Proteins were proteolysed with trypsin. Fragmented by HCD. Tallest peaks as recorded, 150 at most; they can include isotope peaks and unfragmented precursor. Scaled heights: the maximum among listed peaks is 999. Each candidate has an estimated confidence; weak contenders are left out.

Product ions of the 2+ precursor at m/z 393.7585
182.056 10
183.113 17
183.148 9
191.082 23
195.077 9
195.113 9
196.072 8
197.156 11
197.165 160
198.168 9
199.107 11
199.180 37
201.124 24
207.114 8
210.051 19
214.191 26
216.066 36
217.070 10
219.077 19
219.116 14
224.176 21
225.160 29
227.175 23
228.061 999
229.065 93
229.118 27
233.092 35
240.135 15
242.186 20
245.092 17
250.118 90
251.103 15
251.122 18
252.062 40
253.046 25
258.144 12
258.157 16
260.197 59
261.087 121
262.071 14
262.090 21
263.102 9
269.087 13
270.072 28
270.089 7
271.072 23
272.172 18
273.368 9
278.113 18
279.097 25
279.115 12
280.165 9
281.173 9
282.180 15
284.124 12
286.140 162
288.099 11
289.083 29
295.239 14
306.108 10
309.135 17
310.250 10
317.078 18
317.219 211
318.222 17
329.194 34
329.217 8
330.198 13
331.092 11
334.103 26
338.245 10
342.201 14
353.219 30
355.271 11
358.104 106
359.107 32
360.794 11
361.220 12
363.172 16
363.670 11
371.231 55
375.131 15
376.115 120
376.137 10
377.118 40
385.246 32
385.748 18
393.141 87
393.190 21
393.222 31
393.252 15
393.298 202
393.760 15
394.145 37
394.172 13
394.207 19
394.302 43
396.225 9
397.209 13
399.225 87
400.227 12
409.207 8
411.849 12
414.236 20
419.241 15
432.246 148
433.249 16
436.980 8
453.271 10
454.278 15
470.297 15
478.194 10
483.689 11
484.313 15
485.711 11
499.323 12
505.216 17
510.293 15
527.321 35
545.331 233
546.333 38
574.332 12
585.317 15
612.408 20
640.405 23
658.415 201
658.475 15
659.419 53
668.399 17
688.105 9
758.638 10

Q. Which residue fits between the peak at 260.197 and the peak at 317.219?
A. The distance between the peaks is 57.022, which fits the residue mass of glycine (G), 57.021.

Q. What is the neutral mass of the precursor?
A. Computed: 785.502 Da. Method: (m/z − 1.00728) × 2.

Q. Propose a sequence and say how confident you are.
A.
1) KIIDGLK	99%

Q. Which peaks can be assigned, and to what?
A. y2 at 260.197, y3 at 317.219, y4 at 432.246, y5 at 545.331, y6 at 658.415, b2 at 242.186, b3 at 355.271, b4 at 470.297, b5 at 527.321, b6 at 640.405, y4-H2O at 414.236, b2-H2O at 224.176, b2-NH3 at 225.160, b3-NH3 at 338.245, b4-NH3 at 453.271, b5-NH3 at 510.293, a2 at 214.191, a5 at 499.323, a6 at 612.408, precursor-NH3 2+ at 385.246, precursor 2+ at 393.760, int. IDG at 286.140, int. IID at 342.201, int. IIDG at 399.225, y3 isotope at 318.222, precursor-NH3 2+ isotope at 385.748, int. IIDG isotope at 400.227, y4 isotope at 433.249, y5 isotope at 546.333, y6 isotope at 659.419

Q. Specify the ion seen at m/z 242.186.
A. m/z 242.186 = b2; the first 2 residues (KI), charge 1+.

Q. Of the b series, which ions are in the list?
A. b2, b3, b4, b5 and b6.

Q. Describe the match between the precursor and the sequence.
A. theoretical_mz=393.7578; error=+1.7 ppm.

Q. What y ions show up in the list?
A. y2, y3, y4, y5 and y6.